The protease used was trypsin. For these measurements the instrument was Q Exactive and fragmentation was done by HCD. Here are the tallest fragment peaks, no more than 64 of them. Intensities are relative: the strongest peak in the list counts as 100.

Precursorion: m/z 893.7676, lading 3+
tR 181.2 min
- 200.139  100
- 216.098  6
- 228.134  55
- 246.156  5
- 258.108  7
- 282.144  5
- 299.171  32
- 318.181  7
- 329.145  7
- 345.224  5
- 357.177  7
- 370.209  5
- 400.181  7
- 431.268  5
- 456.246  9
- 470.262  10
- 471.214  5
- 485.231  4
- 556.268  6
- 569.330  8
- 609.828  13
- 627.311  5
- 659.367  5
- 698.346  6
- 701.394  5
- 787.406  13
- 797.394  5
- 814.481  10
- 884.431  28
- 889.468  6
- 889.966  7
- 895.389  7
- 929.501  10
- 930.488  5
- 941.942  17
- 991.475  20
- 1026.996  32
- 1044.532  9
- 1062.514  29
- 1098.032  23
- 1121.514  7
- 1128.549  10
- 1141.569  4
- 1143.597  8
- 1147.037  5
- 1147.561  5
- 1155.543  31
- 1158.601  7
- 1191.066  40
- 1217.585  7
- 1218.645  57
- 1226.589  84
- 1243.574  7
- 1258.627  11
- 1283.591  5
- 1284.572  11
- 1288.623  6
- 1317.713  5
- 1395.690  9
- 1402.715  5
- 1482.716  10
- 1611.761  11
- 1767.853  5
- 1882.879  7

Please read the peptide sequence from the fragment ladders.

Neutral mass 2678.281 Da (precursor m/z 893.7676, 3+).

The y ladder begins at 19.018 (water plus a proton) and is read from the C-terminus:
y2 246.156: +227.138 = a gap (could be A + R, or L/I + N, or Q + V, in either order)
y3 345.224: +99.068 = V
y 701.394: +356.170 = residues left unassigned
y 814.481: +113.087 = L/I
y 929.501: +115.020 = D
y 1044.532: +115.031 = D
y 1143.597: +99.065 = V
y 1258.627: +115.030 = D
y 1395.690: +137.063 = H
y 1482.716: +87.026 = S
y 1611.761: +129.045 = E
y 1767.853: +156.092 = a gap (could be R, or G + V, in either order)
y 1882.879: +115.026 = D
The whole peptide (MH+) lies 796.41 above the last y ion, matching residues left unassigned

With a proton (1.007) as the starting point, the b ladder from the N-terminus reads:
b2 228.134: +227.127 = a gap (could be A + R, or L/I + N, or Q + V, in either order)
b3 299.171: +71.037 = A
b4 370.209: +71.038 = A
b5 485.231: +115.022 = D
b6 556.268: +71.037 = A
b7 627.311: +71.043 = A
b8 698.346: +71.035 = A

Between the cleavages of b 698.346 and y 1882.879, by the precursor mass: 99.07 = V

Sequence with mass gaps: [227.127]AADAAAVD[156.092]ESHDVDDL[356.170]V[227.138]. Leu and Ile weigh the same, so both are written L.

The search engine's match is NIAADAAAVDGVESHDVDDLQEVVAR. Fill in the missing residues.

The gap of 227.127 is NI, calculated 227.127.
The gap of 156.092 is GV, calculated 156.090.
The gap of 356.170 is QEV, calculated 356.170.
The gap of 227.138 is AR, calculated 227.138.
The peptide's calculated mass is 2678.278 Da.

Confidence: 99%
Peaks accounted for: 200.139 (a2) | 228.134 (b2) | 246.156 (y2) | 258.108 (internal QE) | 282.144 (b3-NH3) | 299.171 (b3) | 329.145 (internal AADA) | 345.224 (y3) | 357.177 (internal DLQ) | 370.209 (b4) | 456.246 (y8-H2O²⁺) | 470.262 (internal LQEV) | 485.231 (b5) | 556.268 (b6) | 627.311 (b7) | 698.346 (b8) | 701.394 (y6) | 814.481 (y7) | 884.431 (y16²⁺) | 929.501 (y8) | 941.942 (y17²⁺) | 991.475 (y18²⁺) | 1026.996 (y19²⁺) | 1044.532 (y9) | 1062.514 (y20²⁺) | 1098.032 (y21²⁺) | 1143.597 (y10) | 1147.037 (y22-NH3²⁺) | 1155.543 (y22²⁺) | 1191.066 (y23²⁺) | 1226.589 (y24²⁺) | 1258.627 (y11) | 1395.690 (y12) | 1482.716 (y13) | 1611.761 (y14) | 1767.853 (y16) | 1882.879 (y17)